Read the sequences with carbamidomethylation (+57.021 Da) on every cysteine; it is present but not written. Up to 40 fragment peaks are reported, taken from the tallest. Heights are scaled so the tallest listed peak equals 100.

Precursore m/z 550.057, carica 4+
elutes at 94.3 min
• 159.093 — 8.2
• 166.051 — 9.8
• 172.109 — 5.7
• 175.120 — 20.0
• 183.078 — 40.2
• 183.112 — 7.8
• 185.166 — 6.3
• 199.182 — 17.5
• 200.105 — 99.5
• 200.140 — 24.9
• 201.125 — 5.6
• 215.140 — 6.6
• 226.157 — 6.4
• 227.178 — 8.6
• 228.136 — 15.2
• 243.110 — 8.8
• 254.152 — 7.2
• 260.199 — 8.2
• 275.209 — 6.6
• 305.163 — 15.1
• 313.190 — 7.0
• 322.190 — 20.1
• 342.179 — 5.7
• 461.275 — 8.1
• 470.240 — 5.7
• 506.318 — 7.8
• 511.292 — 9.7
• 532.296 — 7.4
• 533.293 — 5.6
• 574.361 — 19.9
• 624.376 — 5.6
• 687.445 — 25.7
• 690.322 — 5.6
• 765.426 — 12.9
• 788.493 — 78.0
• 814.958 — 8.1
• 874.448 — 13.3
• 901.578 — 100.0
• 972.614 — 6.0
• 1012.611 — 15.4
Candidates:
  NLNQVVGFSEHSVVLLGEKK (99%)
Mods: none
Monoisotopic mass: 2196.1903 Da
Bonds covered: 10 of 19
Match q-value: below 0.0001
Annotation: y2 = 275.209 | y4 = 461.275 | y5 = 574.361 | y6 = 687.445 | y9 = 972.614 | y14^2+ = 765.426 | y15^2+ = 814.958 | b2 = 228.136 | b3 = 342.179 | b4 = 470.240 | a2 = 200.140

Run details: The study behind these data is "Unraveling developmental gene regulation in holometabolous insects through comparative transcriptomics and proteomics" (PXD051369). Sample organism: Bombyx mori. Experimental condition: material: whole animal; time: egg, freshly laid (white); stage: egg. Digest: trypsin. Instrument: Orbitrap Exploris 480, HCD.